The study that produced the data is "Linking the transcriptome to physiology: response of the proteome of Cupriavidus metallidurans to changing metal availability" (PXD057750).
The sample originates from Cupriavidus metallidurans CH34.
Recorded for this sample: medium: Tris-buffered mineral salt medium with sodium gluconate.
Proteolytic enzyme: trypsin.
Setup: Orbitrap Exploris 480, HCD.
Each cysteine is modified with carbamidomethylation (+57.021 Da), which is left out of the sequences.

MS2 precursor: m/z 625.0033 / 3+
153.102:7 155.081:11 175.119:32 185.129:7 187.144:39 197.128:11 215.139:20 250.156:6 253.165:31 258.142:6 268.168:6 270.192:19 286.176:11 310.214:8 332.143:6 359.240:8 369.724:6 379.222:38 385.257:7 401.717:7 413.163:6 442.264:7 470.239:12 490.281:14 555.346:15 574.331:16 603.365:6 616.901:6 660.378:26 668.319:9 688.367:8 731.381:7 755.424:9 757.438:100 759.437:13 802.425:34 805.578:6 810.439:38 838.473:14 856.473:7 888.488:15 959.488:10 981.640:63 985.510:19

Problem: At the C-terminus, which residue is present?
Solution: R, that is, arginine.

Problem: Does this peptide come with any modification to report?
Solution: No, nothing to report.

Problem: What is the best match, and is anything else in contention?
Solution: KEIAIAETEMPGLMAIR 0.99

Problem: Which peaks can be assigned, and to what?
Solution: {"175.119": "y1", "359.240": "y3", "490.281": "y4", "603.365": "y5", "660.378": "y6", "757.438": "y7", "379.222": "y7²⁺", "888.488": "y8", "258.142": "b2", "442.264": "b4", "555.346": "b5", "755.424": "b7", "856.473": "b8", "985.510": "b9", "270.192": "y2-H2O", "838.473": "b8-H2O", "155.081": "internal PG", "185.129": "internal IA", "470.239": "internal PGLMA"}